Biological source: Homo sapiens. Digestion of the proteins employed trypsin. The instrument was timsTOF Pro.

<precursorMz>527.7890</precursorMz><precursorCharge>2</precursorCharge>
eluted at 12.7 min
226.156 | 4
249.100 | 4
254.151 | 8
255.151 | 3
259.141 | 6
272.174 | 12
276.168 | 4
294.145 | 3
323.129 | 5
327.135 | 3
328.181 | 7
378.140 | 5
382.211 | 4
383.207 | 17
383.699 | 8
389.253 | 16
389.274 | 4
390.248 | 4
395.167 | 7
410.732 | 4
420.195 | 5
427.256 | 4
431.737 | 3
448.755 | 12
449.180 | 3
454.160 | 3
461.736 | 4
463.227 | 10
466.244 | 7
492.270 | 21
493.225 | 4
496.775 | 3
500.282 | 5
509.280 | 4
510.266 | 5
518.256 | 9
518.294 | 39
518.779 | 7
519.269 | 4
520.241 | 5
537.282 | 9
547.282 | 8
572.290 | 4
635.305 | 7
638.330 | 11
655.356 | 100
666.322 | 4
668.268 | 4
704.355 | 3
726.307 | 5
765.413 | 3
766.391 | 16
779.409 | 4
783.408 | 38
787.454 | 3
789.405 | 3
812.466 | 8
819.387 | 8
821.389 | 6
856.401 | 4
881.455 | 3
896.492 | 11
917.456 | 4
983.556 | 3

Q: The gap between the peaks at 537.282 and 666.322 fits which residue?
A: They sit 129.040 apart, and that matches glutamate (E) (residue mass 129.043).

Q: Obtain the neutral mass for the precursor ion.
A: The m/z less the proton mass (1.00728), all multiplied by 2, is 1053.563 Da.

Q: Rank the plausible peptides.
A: {"ASLQHEITR": "99%"}

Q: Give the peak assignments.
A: y2 at 276.168; y3 at 389.253; y4 at 518.294; y5 at 655.356; y5²⁺ at 328.181; y6 at 783.408; y7 at 896.492; y7²⁺ at 448.755; y8²⁺ at 492.270; b5 at 537.282; b6 at 666.322; b7 at 779.409; y2-NH3 at 259.141; y4-H2O at 500.282; y5-NH3 at 638.330; y6-H2O at 765.413; y6-NH3 at 766.391; y6-H2O²⁺ at 383.207; y6-NH3²⁺ at 383.699; b3-H2O at 254.151; b4-H2O at 382.211; precursor-H2O²⁺ at 518.779; precursor-NH3²⁺ at 519.269; QHE internal at 395.167; SLQH internal at 466.244

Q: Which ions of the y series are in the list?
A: y2, y3, y4, y5, y6, y7 and y8.

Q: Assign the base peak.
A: m/z 655.356, ion y5, the last 5 residues (HEITR), charge 1+.